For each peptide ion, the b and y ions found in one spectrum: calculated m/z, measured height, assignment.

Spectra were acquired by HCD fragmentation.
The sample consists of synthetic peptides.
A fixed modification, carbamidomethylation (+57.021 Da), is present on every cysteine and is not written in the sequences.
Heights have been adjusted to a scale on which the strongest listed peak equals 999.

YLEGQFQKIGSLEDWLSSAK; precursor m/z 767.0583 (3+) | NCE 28
147.1128 | 112 [y1]
277.1547 | 422 [b2]
392.2140 | 106 [y4]
406.1973 | 125 [b3]
717.3854 | 110 [y13(2+)]
806.4043 | 180 [y7]
854.9489 | 240 [y15(2+)]
935.4469 | 234 [y8]
947.4889 | 607 [y17(2+)]
994.4993 | 141 [b8]
1012.0102 | 999 [y18(2+)]
1048.5310 | 140 [y9]
1068.5522 | 166 [y19(2+)]
1192.5845 | 361 [y11]

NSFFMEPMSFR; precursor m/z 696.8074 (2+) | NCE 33
175.1190 | 65 [y1]
202.0822 | 227 [b2]
319.1600 | 37 [y5(2+)]
322.1874 | 28 [y2]
349.1506 | 513 [b3]
409.2194 | 45 [y3]
496.2191 | 47 [b4]
540.2599 | 27 [y4]
627.2595 | 6 [b5]
637.3126 | 999 [y5]
766.3552 | 377 [y6]
897.3957 | 761 [y7]
1044.4641 | 753 [y8]
1191.5326 | 212 [y9]
1278.5646 | 12 [y10]

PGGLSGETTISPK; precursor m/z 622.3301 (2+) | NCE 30
147.1128 | 205 [y1]
155.0815 | 316 [b2]
212.1030 | 525 [b3]
244.1656 | 587 [y2]
325.1870 | 423 [b4]
331.1976 | 404 [y3]
412.2191 | 167 [b5]
444.2816 | 60 [y4]
469.2405 | 46 [b6]
545.3293 | 80 [y5]
598.2831 | 84 [b7]
646.3770 | 168 [y6]
699.3308 | 62 [b8]
775.4196 | 109 [y7]
800.3785 | 63 [b9]
832.4411 | 494 [y8]
913.4625 | 78 [b10]
919.4731 | 999 [y9]
1000.4946 | 93 [b11]
1032.5571 | 95 [y10]
1089.5786 | 306 [y11]
1146.6001 | 511 [y12]

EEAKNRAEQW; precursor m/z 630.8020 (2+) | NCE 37
205.0972 | 405 [y1]
259.0925 | 540 [b2]
330.1296 | 37 [b3]
333.1557 | 98 [y2]
364.6879 | 51 [b6(2+)]
400.2065 | 88 [b7(2+)]
402.1934 | 23 [y6(2+)]
458.2245 | 37 [b4]
464.7278 | 200 [b8(2+)]
466.2408 | 132 [y7(2+)]
501.7594 | 202 [y8(2+)]
528.7571 | 177 [b9(2+)]
533.2354 | 12 [y4]
566.2807 | 43 [y9(2+)]
572.2675 | 33 [b5]
689.3365 | 238 [y5]
728.3686 | 171 [b6]
799.4057 | 241 [b7]
803.3795 | 999 [y6]
928.4483 | 426 [b8]
931.4744 | 587 [y7]
1002.5115 | 777 [y8]
1056.5068 | 220 [b9]
1131.5542 | 64 [y9]

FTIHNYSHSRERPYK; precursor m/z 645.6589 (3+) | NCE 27
147.1128 | 155 [y1]
249.1234 | 125 [b2]
499.2664 | 56 [b4]
580.3020 | 63 [y9(2+)]
613.3093 | 50 [b5]
661.8336 | 152 [y10(2+)]
718.8551 | 750 [y11(2+)]
787.3846 | 999 [y12(2+)]
843.9266 | 539 [y13(2+)]
894.4504 | 97 [y14(2+)]

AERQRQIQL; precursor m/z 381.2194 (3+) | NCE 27
132.1019 | 332 [y1]
201.0870 | 20 [b2]
321.1775 | 283 [b5(2+)]
357.1881 | 25 [b3]
385.2068 | 987 [b6(2+)]
441.7488 | 999 [b7(2+)]
505.7781 | 948 [b8(2+)]
641.3478 | 20 [b5]

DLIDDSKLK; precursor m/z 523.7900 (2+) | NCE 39
147.1128 | 207 [y1]
229.1183 | 782 [b2]
260.1969 | 193 [y2]
342.2024 | 30 [b3]
353.1925 | 9 [y6(2+)]
388.2918 | 114 [y3]
409.7346 | 81 [y7(2+)]
466.2766 | 8 [y8(2+)]
475.3239 | 371 [y4]
590.3508 | 340 [y5]
705.3777 | 999 [y6]
787.3832 | 6 [b7]
818.4618 | 620 [y7]
900.4673 | 9 [b8]

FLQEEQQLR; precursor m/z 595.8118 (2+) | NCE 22
175.1190 | 165 [y1]
261.1598 | 480 [b2]
272.6637 | 2 [y4(2+)]
288.2030 | 125 [y2]
337.1850 | 9 [y5(2+)]
389.2183 | 280 [b3]
416.2616 | 136 [y3]
465.7356 | 999 [y7(2+)]
518.2609 | 112 [b4]
522.2776 | 242 [y8(2+)]
544.3202 | 221 [y4]
647.3035 | 72 [b5]
673.3628 | 279 [y5]
775.3621 | 37 [b6]
802.4053 | 592 [y6]
903.4207 | 36 [b7]
930.4639 | 682 [y7]
1016.5048 | 43 [b8]
1043.5480 | 30 [y8]

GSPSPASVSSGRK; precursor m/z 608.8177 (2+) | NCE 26
145.0608 | 11 [b2]
147.1128 | 2 [y1]
242.1135 | 8 [b3]
329.1456 | 82 [b4]
360.2354 | 9 [y3]
426.1983 | 2 [b5]
444.7485 | 375 [y9(2+)]
447.2674 | 13 [y4]
488.2645 | 25 [y10(2+)]
497.2354 | 15 [b6]
534.2994 | 63 [y5]
535.7649 | 8 [b12(2+)]
536.7909 | 999 [y11(2+)]
580.3069 | 34 [y12(2+)]
584.2675 | 8 [b7]
633.3679 | 32 [y6]
683.3359 | 14 [b8]
720.3999 | 53 [y7]
770.3679 | 3 [b9]
791.4370 | 27 [y8]
888.4897 | 301 [y9]
975.5218 | 61 [y10]
1070.5225 | 5 [b12]
1072.5746 | 30 [y11]

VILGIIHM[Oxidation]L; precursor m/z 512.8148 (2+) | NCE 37
132.1019 | 253 [y1]
213.1598 | 659 [b2]
279.1373 | 244 [y2]
383.2653 | 60 [b4]
416.1962 | 999 [y3]
447.2675 | 47 [b8(2+)]
529.2803 | 228 [y4]
642.3643 | 66 [y5]
699.3858 | 357 [y6]
812.4698 | 350 [y7]

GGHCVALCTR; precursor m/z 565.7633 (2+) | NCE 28
175.1190 | 237 [y1]
252.1091 | 373 [b3]
412.1398 | 168 [b4]
436.1973 | 144 [y3]
508.7419 | 999 [y8(2+)]
511.2082 | 153 [b5]
549.2814 | 140 [y4]
582.2453 | 74 [b6]
620.3185 | 467 [y5]
719.3868 | 452 [y6]
879.4175 | 710 [y7]

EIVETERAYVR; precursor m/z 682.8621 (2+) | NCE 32
175.1190 | 999 [y1]
243.1339 | 603 [b2]
274.1874 | 71 [y2]
332.6981 | 349 [y5(2+)]
397.2194 | 113 [y6(2+)]
437.2507 | 78 [y3]
447.7432 | 463 [y7(2+)]
508.2878 | 152 [y4]
561.7988 | 123 [y9(2+)]
618.3408 | 468 [y10(2+)]
928.4734 | 122 [b8]
1091.5367 | 184 [b9]
1190.6052 | 452 [b10]